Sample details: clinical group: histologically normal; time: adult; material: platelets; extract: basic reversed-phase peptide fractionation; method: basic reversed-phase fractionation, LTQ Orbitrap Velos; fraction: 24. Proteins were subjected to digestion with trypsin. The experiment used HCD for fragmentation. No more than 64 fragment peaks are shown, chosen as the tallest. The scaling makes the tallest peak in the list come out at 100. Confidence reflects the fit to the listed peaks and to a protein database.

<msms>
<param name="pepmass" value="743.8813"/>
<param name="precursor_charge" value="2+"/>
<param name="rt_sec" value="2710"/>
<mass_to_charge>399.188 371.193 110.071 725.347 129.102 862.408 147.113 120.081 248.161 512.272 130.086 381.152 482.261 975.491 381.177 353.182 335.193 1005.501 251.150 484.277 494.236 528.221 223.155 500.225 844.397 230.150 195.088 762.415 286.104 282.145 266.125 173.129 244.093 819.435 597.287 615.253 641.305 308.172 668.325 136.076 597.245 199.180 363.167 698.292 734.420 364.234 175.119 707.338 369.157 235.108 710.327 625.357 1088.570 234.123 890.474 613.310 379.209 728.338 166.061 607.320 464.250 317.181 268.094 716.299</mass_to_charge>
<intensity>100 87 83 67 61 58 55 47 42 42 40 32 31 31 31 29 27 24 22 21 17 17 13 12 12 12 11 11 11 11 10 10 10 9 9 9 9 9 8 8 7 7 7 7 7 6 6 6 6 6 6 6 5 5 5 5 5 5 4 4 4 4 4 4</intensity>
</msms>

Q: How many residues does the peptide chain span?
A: 14 residues in total.

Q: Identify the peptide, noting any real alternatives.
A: (pyro)-QSSLILHGADFSTK (99%)

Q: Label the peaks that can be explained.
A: immonium H = 110.071 | immonium F = 120.081 | y1-H2O = 129.102 | y1-NH3 = 130.086 | y1 = 147.113 | int(HG) = 195.088 | int(LH-CO) = 223.155 | y2-H2O = 230.150 | int(FS) = 235.108 | int(GAD) = 244.093 | y2 = 248.161 | int(LH) = 251.150 | int(HGA) = 266.125 | b3-H2O = 268.094 | b3 = 286.104 | int(LHG) = 308.172 | y3-H2O = 317.181 | y3 = 335.193 | int(ILH) = 364.234 | a4 = 371.193 | int(LHGA) = 379.209 | int(HGAD) = 381.152 | b4-H2O = 381.177 | b4 = 399.188 | y4-H2O = 464.250 | y4 = 482.261 | a5 = 484.277 | b5 = 512.272 | y5 = 597.287 | b6 = 625.357 | y6 = 668.325 | y7-H2O = 707.338 | y7 = 725.347 | a7 = 734.420 | b7 = 762.415 | b8 = 819.435 | y8-H2O = 844.397 | y8 = 862.408 | b9 = 890.474 | y9 = 975.491 | b10 = 1005.501 | y10 = 1088.570